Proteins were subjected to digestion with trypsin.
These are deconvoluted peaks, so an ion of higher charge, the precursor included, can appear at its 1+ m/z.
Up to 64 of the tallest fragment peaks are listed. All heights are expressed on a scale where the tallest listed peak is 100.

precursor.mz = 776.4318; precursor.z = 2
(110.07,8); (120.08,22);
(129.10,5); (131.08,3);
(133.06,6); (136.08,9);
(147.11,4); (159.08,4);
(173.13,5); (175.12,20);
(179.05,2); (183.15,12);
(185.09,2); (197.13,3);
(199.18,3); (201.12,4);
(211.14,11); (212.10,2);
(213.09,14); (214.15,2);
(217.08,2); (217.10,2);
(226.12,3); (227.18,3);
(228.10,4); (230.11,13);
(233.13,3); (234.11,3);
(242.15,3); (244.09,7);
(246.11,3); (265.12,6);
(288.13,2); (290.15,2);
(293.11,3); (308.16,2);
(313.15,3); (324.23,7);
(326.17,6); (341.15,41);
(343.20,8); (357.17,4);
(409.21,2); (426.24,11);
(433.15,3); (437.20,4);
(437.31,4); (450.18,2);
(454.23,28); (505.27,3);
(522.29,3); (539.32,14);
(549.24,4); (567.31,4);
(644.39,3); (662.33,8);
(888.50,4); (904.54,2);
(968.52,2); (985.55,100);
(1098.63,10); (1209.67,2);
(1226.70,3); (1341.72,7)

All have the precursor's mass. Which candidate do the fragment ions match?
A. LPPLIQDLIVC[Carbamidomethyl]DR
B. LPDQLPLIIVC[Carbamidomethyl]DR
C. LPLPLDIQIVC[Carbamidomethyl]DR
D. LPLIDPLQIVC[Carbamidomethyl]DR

The peptide is LPDQLPLIIVC[Carbamidomethyl]DR (B). Matched b and y ions by option: 7 for A, 14 for B, 8 for C and 9 for D.

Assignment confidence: almost certain, 99%
Fragment annotation: 175.12 [y1] | 183.15 [a2] | 185.09 [internal PD-CO] | 199.18 [internal LI-CO] | 211.14 [b2] | 213.09 [internal PD] | 214.15 [internal QL-CO] | 227.18 [internal LI] | 242.15 [internal QL] | 244.09 [internal DQ] | 290.15 [y2] | 308.16 [b3-H2O] | 324.23 [internal LPL] | 326.17 [b3] | 341.15 [internal PDQ] | 357.17 [internal DQL] | 426.24 [a4] | 433.15 [y3-NH3] | 437.20 [b4-NH3] | 437.31 [internal LPLI] | 450.18 [y3] | 454.23 [b4] | 539.32 [a5] | 549.24 [y4] | 567.31 [b5] | 662.33 [y5] | 888.50 [y7] | 968.52 [y8-NH3] | 985.55 [y8] | 1098.63 [y9] | 1209.67 [y10-NH3] | 1226.70 [y10] | 1341.72 [y11]